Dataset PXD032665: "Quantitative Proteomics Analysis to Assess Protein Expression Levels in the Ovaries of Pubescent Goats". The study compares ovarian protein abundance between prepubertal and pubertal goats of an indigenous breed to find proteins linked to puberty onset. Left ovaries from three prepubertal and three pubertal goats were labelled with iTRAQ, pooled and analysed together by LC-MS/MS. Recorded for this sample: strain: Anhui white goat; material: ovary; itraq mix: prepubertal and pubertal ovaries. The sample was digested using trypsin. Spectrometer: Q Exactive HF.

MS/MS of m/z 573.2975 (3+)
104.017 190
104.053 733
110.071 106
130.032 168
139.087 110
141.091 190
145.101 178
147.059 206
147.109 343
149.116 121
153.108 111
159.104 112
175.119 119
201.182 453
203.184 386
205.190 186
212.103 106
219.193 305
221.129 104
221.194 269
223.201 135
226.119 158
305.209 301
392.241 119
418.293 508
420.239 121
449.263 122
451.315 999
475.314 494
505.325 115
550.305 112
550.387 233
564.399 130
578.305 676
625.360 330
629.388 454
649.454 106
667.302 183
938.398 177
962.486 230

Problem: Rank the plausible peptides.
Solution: [iTRAQ8plex]-LGPGMSDMC[Propionamide]K[iTRAQ8plex]
Confidence in the match: 90%

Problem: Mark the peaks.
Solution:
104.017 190 none
104.053 733 immonium M
110.071 106 none
130.032 168 none
139.087 110 none
141.091 190 none
145.101 178 none
147.059 206 none
147.109 343 none
149.116 121 none
153.108 111 none
159.104 112 none
175.119 119 none
201.182 453 none
203.184 386 none
205.190 186 none
212.103 106 internal GPG
219.193 305 none
221.129 104 none
221.194 269 none
223.201 135 none
226.119 158 none
305.209 301 intact tag
392.241 119 none
418.293 508 b1
420.239 121 none
449.263 122 none
451.315 999 y1
475.314 494 b2
505.325 115 none
550.305 112 none
550.387 233 none
564.399 130 none
578.305 676 none
625.360 330 y2
629.388 454 b4
649.454 106 none
667.302 183 none
938.398 177 none
962.486 230 b7